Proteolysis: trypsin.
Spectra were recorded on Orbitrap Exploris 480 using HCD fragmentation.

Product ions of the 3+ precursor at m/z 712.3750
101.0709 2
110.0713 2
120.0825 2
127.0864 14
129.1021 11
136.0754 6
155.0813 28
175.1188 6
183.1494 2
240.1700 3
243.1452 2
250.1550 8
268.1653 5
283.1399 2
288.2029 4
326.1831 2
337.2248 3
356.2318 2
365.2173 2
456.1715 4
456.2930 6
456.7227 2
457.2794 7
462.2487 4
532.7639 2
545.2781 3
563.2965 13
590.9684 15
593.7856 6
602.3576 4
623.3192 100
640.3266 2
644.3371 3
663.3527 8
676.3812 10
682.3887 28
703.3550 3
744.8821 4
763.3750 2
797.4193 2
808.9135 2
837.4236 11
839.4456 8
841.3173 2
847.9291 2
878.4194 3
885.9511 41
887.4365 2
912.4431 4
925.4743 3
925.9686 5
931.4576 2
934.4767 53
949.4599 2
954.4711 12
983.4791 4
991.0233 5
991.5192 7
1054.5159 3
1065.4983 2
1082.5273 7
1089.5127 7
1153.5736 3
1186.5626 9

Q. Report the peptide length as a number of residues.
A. Residues: 19.

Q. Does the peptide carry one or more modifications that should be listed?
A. None to report.

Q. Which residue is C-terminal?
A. R, arginine.

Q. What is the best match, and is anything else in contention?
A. GPLPPGQYPQFRDPELPAR - 99%

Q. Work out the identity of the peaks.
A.
- y16^3+, 623.32
- y16^2+, 934.48
- y15^2+, 885.95
- b2, 155.08
- y6, 682.39
- a2, 127.09
- y14^2+, 837.42
- b3-H2O, 250.16
- y11^2+, 663.35
- y17^2+ isotope, 991.52
- y1, 175.12
- Imm-Y, 136.08
- y4, 456.29
- y16-NH3^2+, 925.97
- y17^2+, 991.02
- b3, 268.17
- y12^2+, 744.88
- a3, 240.17
- a4, 337.22
- y16-H2O^2+, 925.47
- y13^2+, 808.91
- y3-NH3, 326.18
- b4, 365.22
- y7, 797.42
- Imm-F, 120.08
- Imm-Q, 101.07
- int. PGQ, 283.14